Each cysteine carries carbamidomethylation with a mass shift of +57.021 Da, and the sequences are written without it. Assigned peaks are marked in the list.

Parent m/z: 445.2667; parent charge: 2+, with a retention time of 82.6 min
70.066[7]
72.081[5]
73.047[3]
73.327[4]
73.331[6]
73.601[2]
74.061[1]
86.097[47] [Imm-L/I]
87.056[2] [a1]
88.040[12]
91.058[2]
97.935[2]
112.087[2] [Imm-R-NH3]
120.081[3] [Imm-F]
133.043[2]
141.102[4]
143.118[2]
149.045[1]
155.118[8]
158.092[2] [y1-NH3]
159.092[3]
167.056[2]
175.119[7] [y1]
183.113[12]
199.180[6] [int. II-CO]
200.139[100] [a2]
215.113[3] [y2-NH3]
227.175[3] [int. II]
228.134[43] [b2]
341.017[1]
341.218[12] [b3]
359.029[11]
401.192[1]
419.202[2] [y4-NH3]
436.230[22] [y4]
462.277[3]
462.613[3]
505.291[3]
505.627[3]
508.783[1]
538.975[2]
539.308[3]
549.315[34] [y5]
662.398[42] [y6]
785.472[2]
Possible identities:
* NIIIGFGR: 0.95
Mods: none
Molecular formula: C41H68N12O10
Calculated monoisotopic mass: 888.5181 Da
Mass error: +0.8 ppm
Backbone bonds with an ion: 4 of 7
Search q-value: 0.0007
Protein: Propionyl-CoA carboxylase beta chain, mitochondrial (NEMVEDRAFT_v1g188859, A7SED5)
Residues: 347-354
Observed mass: 888.519 Da
Residues whose order the peaks leave open: N1-I2, G5-G7

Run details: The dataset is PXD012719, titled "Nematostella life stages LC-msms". Organism(s): Nematostella vectensis. Enzyme used for proteolysis: trypsin. Spectra from Q Exactive, fragmentation method HCD.